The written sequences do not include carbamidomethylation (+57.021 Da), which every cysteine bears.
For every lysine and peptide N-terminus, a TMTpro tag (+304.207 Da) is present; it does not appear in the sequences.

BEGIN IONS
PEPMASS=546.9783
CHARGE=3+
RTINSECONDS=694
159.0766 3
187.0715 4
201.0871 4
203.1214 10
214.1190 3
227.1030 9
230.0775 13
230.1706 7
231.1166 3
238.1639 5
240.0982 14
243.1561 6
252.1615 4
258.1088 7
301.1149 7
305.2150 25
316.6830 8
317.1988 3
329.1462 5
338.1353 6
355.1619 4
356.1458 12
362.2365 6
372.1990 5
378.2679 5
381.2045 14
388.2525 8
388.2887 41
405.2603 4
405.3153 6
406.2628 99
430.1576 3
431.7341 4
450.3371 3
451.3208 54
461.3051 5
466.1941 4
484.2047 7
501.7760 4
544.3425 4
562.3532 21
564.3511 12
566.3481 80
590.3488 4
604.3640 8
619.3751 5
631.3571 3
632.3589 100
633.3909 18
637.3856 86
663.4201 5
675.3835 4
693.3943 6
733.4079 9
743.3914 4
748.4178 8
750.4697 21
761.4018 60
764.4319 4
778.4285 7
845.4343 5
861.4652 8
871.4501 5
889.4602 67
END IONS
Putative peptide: TPEEQLADK, 0.99
Modified residues: only the fixed ones | Formula: C59[13C]14H121N13[15N]4O24 | Calculated monoisotopic mass: 1637.9121 Da | Precursor mass error: +0.6 ppm | Matched intensity: 71% | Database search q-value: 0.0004 | Neutral mass: 1637.913 Da | Termini: one end was not made by the enzyme
Labelled peaks:
451.3208,y1
566.3481,y2
637.3856,y3
750.4697,y4
406.2628,b1
632.3589,b3
761.4018,b4
889.4602,b5
619.3751,y3-H2O
743.3914,b4-H2O
871.4501,b5-H2O
378.2679,a1
604.3640,a3
733.4079,a4
861.4652,a5
159.0766,int. AD-CO
187.0715,int. AD
227.1030,int. PE
240.0982,int. EQ-H2O
258.1088,int. EQ
338.1353,int. PEE-H2O
356.1458,int. PEE
484.2047,int. PEEQ
305.2150,cleaved tag

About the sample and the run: This sample is of Mus musculus origin. The sample: multiplex: pooled TMTpro-16plex channels of mixed experimental conditions. Proteins were digested with trypsin. The spectra come from Orbitrap Eclipse, and fragmentation was by HCD.